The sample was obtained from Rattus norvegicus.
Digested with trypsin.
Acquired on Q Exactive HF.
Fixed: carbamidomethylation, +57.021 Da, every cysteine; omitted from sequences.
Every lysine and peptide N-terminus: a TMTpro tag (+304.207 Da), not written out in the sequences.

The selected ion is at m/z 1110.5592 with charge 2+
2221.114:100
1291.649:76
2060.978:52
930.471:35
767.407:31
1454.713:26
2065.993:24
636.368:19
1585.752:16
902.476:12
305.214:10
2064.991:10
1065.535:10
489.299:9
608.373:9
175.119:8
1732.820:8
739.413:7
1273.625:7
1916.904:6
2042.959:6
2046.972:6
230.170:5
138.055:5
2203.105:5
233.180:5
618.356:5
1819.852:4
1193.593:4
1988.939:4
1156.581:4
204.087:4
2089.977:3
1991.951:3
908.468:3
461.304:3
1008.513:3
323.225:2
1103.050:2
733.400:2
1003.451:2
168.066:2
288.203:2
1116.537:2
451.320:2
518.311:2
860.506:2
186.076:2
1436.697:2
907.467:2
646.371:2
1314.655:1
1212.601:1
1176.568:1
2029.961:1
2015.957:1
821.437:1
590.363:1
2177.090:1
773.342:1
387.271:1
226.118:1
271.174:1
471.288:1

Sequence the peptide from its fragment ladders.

Precursor m/z = 1110.5592, charge = 2+, neutral mass = 2219.104 Da.

Reading the y ions from the C-terminus, with water plus a proton (19.018) as the start:
y1 175.119: +156.101 = R
y2 288.203: +113.084 = L/I
y3 387.271: +99.068 = V
y4 518.311: +131.040 = M
y5 646.371: +128.060 = Q
y6 733.400: +87.029 = S
y8 907.467: +174.067 = a mass that would fit S + S
y9 1008.513: +101.046 = T
y10 1065.535: +57.022 = G
y11 1193.593: +128.058 = Q
Subtracting the last y ion from MH+: 1026.52 = residues left unassigned

b series | from N-terminus | start H+ (1.007):
b2 489.299: +488.292 = possibly P + S, after taking off the terminal +304.21
b3 636.368: +147.069 = F
b4 767.407: +131.039 = M
b5 930.471: +163.064 = Y
b ion 1212.601: +282.130 = residues left unassigned

b 930.471 plus y 1193.593 differs from the neutral mass plus two protons by 97.05 = P

That gives [488.292 Da]FMYPQGT[174.067 Da]SQMVLR; these steps do not settle the rest. Mass does not tell L from I, so L stands for either.

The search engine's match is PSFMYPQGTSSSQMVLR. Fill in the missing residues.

- [TMTpro]-PS: calculated 488.292, observed 488.292
- SS: calculated 174.064, observed 174.067
Total: 2219.104 Da calculated, 2219.104 Da from the precursor.

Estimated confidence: 99%
Peak assignments: 930.471 -> b5; 767.407 -> b4; 636.368 -> b3; 902.476 -> a5; 305.214 -> cleaved tag; 1065.535 -> y10; 489.299 -> b2; 608.373 -> a3; 175.119 -> y1; 739.413 -> a4; 1273.625 -> y12-NH3; 618.356 -> b3-H2O; 1193.593 -> y11; 461.304 -> a2; 1008.513 -> y9; 733.400 -> y6; 288.203 -> y2; 518.311 -> y4; 907.467 -> y8; 646.371 -> y5; 1212.601 -> b8; 1176.568 -> y11-NH3; 387.271 -> y3; 271.174 -> y2-NH3; 471.288 -> b2-H2O